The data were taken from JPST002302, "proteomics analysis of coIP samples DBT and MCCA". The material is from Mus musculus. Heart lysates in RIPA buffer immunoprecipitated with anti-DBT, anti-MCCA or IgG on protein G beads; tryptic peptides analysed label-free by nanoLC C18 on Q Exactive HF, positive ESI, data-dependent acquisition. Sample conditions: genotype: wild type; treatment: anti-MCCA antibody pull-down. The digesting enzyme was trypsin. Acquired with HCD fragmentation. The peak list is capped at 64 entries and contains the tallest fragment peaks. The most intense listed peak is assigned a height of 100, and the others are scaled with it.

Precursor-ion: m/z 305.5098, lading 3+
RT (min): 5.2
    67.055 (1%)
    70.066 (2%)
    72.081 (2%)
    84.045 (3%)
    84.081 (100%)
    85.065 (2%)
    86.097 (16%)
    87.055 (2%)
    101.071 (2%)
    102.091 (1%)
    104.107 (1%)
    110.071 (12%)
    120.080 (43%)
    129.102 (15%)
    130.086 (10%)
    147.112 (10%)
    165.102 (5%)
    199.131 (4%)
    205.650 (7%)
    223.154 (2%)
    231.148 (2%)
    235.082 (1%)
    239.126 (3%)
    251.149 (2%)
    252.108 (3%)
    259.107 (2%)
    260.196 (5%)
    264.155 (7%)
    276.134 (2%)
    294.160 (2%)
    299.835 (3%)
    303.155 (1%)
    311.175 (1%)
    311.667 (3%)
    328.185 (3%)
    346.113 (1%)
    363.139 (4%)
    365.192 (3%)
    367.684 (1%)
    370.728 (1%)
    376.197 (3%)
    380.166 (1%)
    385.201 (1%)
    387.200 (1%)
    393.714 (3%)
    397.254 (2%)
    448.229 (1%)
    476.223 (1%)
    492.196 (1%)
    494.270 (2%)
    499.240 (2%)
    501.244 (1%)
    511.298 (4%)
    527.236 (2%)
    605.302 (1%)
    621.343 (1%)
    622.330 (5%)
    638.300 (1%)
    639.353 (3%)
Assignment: KFQNHIK
Reliability: 99%
Mods: none | Calculated mass: 913.5134 Da | Precursor error: -6.3 ppm | Cleavages seen: 6 of 6 | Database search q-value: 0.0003 | Neutral mass: 913.508 Da | Stretches of unproven order: none
Interpreted peaks: 147.112 -> y(1), 260.196 -> y(2), 397.254 -> y(3), 199.131 -> y(3)^2, 511.298 -> y(4), 639.353 -> y(5), 393.714 -> y(6)^2, 129.102 -> y(1)-H2O, 130.086 -> y(1)-NH3, 494.270 -> y(4)-NH3, 622.330 -> y(5)-NH3, 311.667 -> y(5)-NH3^2, 385.201 -> y(6)-NH3^2, 387.200 -> b(3)-NH3, 501.244 -> b(4)-NH3, 638.300 -> b(5)-NH3, 376.197 -> b(6)-NH3^2, 299.835 -> prec-NH3^3, 223.154 -> HI-CO internal, 251.149 -> HI internal, 252.108 -> NH internal, 276.134 -> FQ internal, 365.192 -> NHI internal, 380.166 -> QNH internal, 527.236 -> FQNH internal, 84.045 -> immonium Q-NH3, 84.081 -> immonium K-NH3, 86.097 -> immonium L/I, 87.055 -> immonium N, 101.071 -> immonium Q, 110.071 -> immonium H, 120.080 -> immonium F